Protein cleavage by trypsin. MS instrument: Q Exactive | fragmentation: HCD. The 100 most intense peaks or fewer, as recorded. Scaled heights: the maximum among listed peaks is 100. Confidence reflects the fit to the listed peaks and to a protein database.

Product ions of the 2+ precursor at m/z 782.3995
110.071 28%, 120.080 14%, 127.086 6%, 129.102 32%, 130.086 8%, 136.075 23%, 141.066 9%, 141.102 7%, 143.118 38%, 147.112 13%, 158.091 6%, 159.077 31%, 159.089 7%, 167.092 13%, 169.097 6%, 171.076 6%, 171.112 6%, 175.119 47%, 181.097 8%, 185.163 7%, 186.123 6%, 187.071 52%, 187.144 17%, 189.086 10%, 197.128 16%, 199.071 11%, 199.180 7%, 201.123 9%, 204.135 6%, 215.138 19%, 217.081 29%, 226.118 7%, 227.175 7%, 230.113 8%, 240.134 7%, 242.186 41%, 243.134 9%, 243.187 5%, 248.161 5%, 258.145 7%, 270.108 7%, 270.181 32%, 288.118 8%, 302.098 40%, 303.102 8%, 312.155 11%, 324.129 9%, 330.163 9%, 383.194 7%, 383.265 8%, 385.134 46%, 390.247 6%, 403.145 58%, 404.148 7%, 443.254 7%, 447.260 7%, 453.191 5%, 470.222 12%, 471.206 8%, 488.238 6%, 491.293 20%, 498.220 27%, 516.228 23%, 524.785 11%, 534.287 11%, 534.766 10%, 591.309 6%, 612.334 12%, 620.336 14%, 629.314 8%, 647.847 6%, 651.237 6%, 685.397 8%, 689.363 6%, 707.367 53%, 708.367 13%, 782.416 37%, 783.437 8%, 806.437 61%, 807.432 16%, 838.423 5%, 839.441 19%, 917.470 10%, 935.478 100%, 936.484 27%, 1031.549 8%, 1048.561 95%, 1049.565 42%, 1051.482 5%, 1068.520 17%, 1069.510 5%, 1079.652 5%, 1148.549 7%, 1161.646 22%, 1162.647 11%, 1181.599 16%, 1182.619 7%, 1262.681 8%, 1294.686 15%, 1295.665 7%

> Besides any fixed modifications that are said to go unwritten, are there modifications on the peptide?
The answer is no.

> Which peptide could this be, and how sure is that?
DADTLLEVSETSKR
Conf.: firm, 99%
Not ruled out: none found

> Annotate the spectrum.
[(158.091, "y1-NH3"), (159.077, "a2"), (171.076, "internal TS-H2O"), (175.119, "y1"), (187.071, "b2"), (187.144, "internal TL-CO"), (189.086, "internal TS"), (197.128, "internal TL-H2O"), (199.071, "internal DT-H2O"), (199.180, "internal LL-CO"), (215.138, "internal TL"), (217.081, "internal DT"), (227.175, "internal LL"), (243.134, "internal LE"), (270.108, "internal ADT-H2O"), (288.118, "internal ADT"), (302.098, "b3"), (303.102, "b3 M+1"), (312.155, "internal DTL-H2O"), (330.163, "internal DTL"), (385.134, "b4-H2O"), (390.247, "y3"), (403.145, "b4"), (404.148, "b4 M+1"), (488.238, "a5"), (491.293, "y4"), (498.220, "b5-H2O"), (516.228, "b5"), (524.785, "y9(2+)"), (620.336, "y5"), (629.314, "b6"), (689.363, "y12(2+)"), (707.367, "y6"), (708.367, "y6 M+1"), (806.437, "y7"), (917.470, "y8-H2O"), (935.478, "y8"), (936.484, "y8 M+1"), (1048.561, "y9"), (1049.565, "y9 M+1"), (1161.646, "y10"), (1162.647, "y10 M+1")]

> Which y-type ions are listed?
y1, y3, y4, y5, y6, y7, y8, y9, y10 and y12.

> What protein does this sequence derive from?
Pantothenate synthetase (panC, Q8X930), residues 247 to 260.

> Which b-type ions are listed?
b2, b3, b4, b5 and b6.